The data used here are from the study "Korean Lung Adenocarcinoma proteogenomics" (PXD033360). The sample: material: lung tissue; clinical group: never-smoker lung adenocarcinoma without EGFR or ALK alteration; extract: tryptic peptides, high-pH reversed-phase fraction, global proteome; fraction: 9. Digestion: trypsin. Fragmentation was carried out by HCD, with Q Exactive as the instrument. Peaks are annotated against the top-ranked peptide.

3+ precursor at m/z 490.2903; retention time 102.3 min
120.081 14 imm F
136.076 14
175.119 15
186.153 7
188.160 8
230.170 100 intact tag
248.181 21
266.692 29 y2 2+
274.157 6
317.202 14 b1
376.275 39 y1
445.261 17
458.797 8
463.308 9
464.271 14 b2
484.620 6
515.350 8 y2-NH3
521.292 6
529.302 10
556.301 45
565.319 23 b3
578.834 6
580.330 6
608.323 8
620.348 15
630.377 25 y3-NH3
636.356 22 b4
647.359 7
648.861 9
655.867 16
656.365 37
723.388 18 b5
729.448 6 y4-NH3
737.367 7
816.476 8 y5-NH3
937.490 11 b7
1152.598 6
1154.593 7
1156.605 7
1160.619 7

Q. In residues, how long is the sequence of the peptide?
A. Residues: 9.

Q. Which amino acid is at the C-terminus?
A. Lysine, symbol K.

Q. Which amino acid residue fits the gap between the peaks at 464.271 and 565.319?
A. With a residue mass of 101.048, threonine (T) matches the gap of 101.048.

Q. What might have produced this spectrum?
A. [TMT6plex]-SFTASVDRK[TMT6plex] (99%)

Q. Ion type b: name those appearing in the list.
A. b1, b2, b3, b4, b5 and b7.

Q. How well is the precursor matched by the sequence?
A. Calculation gives m/z 490.2890, hence an error of +2.7 ppm.

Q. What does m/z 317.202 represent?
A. Peak at m/z 317.202, assigned b1: the first residue (S), charge 1+.

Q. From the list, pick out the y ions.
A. y1 and y2.